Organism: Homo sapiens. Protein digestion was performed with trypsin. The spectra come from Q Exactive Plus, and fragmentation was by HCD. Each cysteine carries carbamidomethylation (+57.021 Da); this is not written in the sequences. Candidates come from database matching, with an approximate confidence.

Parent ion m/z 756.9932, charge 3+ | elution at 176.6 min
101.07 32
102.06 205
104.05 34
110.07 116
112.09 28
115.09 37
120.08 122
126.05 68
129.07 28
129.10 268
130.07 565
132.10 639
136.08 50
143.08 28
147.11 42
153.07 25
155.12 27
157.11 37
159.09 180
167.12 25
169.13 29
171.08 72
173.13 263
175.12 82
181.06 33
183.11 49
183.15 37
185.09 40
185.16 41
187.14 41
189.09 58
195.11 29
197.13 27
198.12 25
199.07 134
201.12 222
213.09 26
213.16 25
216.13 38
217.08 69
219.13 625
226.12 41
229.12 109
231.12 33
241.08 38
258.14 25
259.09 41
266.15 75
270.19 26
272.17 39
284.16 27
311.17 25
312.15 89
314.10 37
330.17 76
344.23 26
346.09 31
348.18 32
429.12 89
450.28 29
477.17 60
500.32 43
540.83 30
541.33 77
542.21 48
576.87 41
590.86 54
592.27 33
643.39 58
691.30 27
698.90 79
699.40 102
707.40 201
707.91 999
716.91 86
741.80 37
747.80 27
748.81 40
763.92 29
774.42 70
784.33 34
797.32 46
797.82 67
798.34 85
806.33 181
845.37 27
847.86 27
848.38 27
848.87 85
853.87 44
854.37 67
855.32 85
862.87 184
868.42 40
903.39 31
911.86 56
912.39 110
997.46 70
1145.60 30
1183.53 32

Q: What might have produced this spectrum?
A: KSKHEEEEWT(+79.97)DDDLVESL - 99%

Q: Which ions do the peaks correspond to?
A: 102.06 [Imm-E]; 110.07 [Imm-H]; 132.10 [y1+]; 159.09 [Imm-W]; 198.12 [b2-H2O+]; 201.12 [y2-H2O+]; 216.13 [b2+]; 219.13 [y2+]; 330.17 [y3-H2O+]; 344.23 [b3+]; 346.09 [internal-DDD]; 348.18 [y3+]; 592.27 [b9++]; 691.30 [b11-H3PO4++]; 748.81 [b12-H3PO4++]; 806.33 [b13-H3PO4++]; 855.32 [b13++]; 862.87 [b14-H3PO4++]; 868.42 [b7+]; 911.86 [b14++]; 997.46 [b8+]; 1183.53 [b9+]